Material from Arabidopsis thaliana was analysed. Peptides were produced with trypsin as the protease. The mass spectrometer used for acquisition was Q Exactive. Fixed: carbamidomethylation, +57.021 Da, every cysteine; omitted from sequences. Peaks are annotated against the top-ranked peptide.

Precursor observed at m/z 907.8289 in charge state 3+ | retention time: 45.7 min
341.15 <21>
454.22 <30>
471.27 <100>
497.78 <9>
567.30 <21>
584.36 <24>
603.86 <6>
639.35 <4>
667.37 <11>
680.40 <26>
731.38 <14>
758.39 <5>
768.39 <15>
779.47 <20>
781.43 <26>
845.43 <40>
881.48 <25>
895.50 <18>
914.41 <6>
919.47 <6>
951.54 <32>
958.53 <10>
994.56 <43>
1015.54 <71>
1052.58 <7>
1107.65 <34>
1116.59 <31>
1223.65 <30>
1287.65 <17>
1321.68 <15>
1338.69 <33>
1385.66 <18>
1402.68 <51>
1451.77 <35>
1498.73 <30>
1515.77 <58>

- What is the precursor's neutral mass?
  Mass (neutral) 2720.465 Da, computed as (m/z − 1.00728) × 3.

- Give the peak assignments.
  341.15  int. PNE
471.27  y4
584.36  y5
639.35  b7
680.40  int. PNEILL
731.38  y6
758.39  y14++
768.39  b8
845.43  y7
881.48  b9
951.54  y9-CH4SO
958.53  y8
994.56  b10
1015.54  y9
1107.65  b11
1116.59  y10
1223.65  y12-CH4SO
1287.65  y12
1338.69  y13-CH4SO
1385.66  y13-NH3
1402.68  y13
1451.77  y14-CH4SO
1498.73  y14-NH3
1515.77  y14

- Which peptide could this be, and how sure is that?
  IVSGAPNEILLVLDGNTGLNM(ox)LPQAR
P(correct): 99%